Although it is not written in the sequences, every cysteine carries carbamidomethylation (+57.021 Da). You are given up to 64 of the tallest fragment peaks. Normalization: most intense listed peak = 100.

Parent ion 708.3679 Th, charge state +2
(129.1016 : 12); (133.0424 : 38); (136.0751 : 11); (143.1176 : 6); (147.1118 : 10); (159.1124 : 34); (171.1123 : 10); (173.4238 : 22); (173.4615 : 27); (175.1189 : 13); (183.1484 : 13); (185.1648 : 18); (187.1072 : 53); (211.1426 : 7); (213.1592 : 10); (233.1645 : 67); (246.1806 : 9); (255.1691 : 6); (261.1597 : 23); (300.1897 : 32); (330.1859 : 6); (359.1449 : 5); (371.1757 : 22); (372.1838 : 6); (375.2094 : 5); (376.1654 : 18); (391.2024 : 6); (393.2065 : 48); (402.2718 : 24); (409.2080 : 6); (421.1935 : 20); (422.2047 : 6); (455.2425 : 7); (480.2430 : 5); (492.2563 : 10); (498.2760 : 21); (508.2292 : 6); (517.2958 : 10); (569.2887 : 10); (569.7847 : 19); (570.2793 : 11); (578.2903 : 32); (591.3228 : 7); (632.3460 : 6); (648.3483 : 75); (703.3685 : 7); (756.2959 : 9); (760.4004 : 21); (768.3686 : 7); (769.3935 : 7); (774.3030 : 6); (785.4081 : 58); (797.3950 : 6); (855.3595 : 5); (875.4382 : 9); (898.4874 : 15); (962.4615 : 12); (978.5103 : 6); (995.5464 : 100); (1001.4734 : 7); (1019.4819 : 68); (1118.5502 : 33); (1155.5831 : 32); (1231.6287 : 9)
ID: FICPLHGVVW[+31.9898]R
Probability correct: 90%
Elemental formula: C66H98N18O15S; Theoretical neutral mass: 1414.7180 Da; Explained intensity: 53%; Backbone bonds with an ion: 8 of 10; Organism: Fusobacterium nucleatum; Neutral mass: 1414.721 Da
Fragment ions: 175.1189 -> y1; 492.2563 -> y3; 591.3228 -> y4; 648.3483 -> y5; 785.4081 -> y6; 393.2065 -> y6(2+); 898.4874 -> y7; 995.5464 -> y8; 498.2760 -> y8(2+); 1155.5831 -> y9; 578.2903 -> y9(2+); 261.1597 -> b2; 421.1935 -> b3; 376.1654 -> y2-NH3; 768.3686 -> y6-NH3; 978.5103 -> y8-NH3; 569.7847 -> y9-NH3(2+); 233.1645 -> a2; 183.1484 -> internal PL-CO; 211.1426 -> internal PL; 371.1757 -> internal ICP; 133.0424 -> immonium C(cam)

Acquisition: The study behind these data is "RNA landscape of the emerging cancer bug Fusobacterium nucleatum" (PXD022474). This sample is of Fusobacterium nucleatum subsp. nucleatum ATCC 23726 origin. Proteins alkylated, acetone precipitated and trypsin digested; peptides desalted and analysed by nano LC-MS/MS on an Orbitrap Fusion with PicoView ion source. Conditions of this sample: strain: ATCC 23726. Cleavage enzyme: trypsin. Peptides were fragmented with HCD and the spectra were recorded on Orbitrap Fusion.